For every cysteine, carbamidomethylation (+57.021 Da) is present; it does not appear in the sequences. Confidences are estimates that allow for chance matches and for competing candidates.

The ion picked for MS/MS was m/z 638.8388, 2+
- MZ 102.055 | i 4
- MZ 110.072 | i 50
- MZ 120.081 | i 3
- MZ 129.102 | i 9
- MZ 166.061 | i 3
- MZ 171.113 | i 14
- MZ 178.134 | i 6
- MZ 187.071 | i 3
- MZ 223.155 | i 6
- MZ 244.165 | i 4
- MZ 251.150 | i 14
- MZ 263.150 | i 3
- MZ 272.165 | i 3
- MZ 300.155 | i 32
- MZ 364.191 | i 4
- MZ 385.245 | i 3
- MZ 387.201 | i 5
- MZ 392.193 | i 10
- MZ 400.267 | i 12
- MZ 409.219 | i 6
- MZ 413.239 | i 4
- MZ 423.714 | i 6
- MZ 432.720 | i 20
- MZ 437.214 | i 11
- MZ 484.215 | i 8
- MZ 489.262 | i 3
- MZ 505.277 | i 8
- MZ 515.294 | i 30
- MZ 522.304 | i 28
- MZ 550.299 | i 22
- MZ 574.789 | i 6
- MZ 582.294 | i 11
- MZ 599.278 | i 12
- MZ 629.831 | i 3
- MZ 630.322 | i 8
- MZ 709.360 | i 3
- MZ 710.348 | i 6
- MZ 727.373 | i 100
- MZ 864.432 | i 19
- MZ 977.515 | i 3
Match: IGELHPDDRPK
Estimated probability: 99%
Chemical formula: C55H89N17O18
Monoisotopic mass: 1275.6571 Da
Precursor error: +4.6 ppm
Bond coverage: 9 of 10
From protein: Cytochrome b5 (CYB5A, P00167)
Residues: 81-91
Measured neutral mass: 1275.663 Da
Order taken from the database: P10-K11
Assignments: imm E = 102.055, imm H = 110.072, y1-H2O = 129.102, b2 = 171.113, int(GE) = 187.071, int(LH-CO) = 223.155, y2 = 244.165, int(LH) = 251.150, b3 = 300.155, y6++ = 364.191, a4 = 385.245, y3 = 400.267, b4 = 413.239, y7-H2O++ = 423.714, y7++ = 432.720, int(GELH) = 437.214, int(PDDR) = 484.215, y8++ = 489.262, y4 = 515.294, a5 = 522.304, b5 = 550.299, y10++ = 582.294, precursor-H2O++ = 629.831, y5 = 630.322, y6-H2O = 709.360, y6-NH3 = 710.348, y6 = 727.373, y7 = 864.432, y8 = 977.515

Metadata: The biological source of the sample is Homo sapiens. The sample: material: liver tissue; method: LC-MS/MS, Q Exactive HF. Precursors were fragmented using HCD.